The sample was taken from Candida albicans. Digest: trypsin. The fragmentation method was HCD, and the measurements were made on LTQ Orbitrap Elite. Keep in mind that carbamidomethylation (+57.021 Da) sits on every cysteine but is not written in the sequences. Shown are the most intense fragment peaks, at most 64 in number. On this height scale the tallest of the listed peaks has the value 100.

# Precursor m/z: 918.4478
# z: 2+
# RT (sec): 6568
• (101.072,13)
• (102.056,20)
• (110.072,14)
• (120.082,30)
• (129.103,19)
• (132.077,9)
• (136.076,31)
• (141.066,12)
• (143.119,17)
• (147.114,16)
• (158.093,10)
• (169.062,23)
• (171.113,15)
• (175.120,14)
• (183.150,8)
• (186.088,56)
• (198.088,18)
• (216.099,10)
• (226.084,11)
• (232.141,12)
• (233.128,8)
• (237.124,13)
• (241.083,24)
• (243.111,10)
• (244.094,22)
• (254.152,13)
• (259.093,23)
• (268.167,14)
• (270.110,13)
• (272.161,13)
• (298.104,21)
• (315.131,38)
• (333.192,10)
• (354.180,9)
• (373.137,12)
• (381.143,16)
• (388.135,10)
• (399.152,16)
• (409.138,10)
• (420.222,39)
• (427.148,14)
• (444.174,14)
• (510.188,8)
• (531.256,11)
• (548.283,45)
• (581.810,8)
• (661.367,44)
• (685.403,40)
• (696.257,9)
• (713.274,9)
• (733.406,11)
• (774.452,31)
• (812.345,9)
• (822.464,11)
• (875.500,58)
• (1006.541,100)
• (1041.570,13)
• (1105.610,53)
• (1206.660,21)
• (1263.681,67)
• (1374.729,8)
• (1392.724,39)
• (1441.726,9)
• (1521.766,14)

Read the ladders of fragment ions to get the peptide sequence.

For precursor m/z 918.4478 and charge 2+: neutral mass 1834.881 Da.

Start at 19.018 (water plus a proton) and follow the y series from the C-terminus:
y1 175.120: +156.102 = R
y2 232.141: +57.021 = G
y3 333.192: +101.051 = T
y4 420.222: +87.030 = S
y5 548.283: +128.061 = Q
y6 661.367: +113.084 = L/I
y7 774.452: +113.085 = L/I
y8 875.500: +101.048 = T
y9 1006.541: +131.041 = M
y10 1105.610: +99.069 = V
y11 1206.660: +101.050 = T
y12 1263.681: +57.021 = G
y13 1392.724: +129.043 = E
y14 1521.766: +129.042 = E
Between the last y ion and the whole peptide (MH+): 314.12 = a gap (could be Q + W, in either order)

b series, reading in from the N-terminus, initial value a proton (1.007):
b2 186.088: +185.081 = a gap (could be A + N, or G + Q, in either order)
b3 315.131: +129.043 = E
b4 444.174: +129.043 = E

What the steps support is [gap 185.081]EEEGTVMTLLQSTGR; they leave the rest open. Any L could be I.

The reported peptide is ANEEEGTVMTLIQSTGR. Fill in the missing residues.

The gap of 185.081 is AN, calculated 185.080.
Peptide mass: 1834.873 Da (calculated).

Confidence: 99%
Ion assignments:
  101.07 immonium Q
  102.06 immonium E
  158.09 a2
  169.06 b2-NH3
  175.12 y1
  186.09 b2
  198.09 internal QS-H2O
  216.10 internal QS
  226.08 internal NE-H2O
  232.14 y2
  241.08 internal EE-H2O
  244.09 internal NE
  259.09 internal EE
  298.10 b3-NH3
  315.13 b3
  333.19 y3
  373.14 internal NEE
  388.14 internal EEE
  420.22 y4
  427.15 b4-NH3
  444.17 b4
  531.26 y5-NH3
  548.28 y5
  661.37 y6
  713.27 b7-H2O
  774.45 y7
  812.35 b8-H2O
  875.50 y8
  1006.54 y9
  1105.61 y10
  1206.66 y11
  1263.68 y12
  1392.72 y13
  1521.77 y14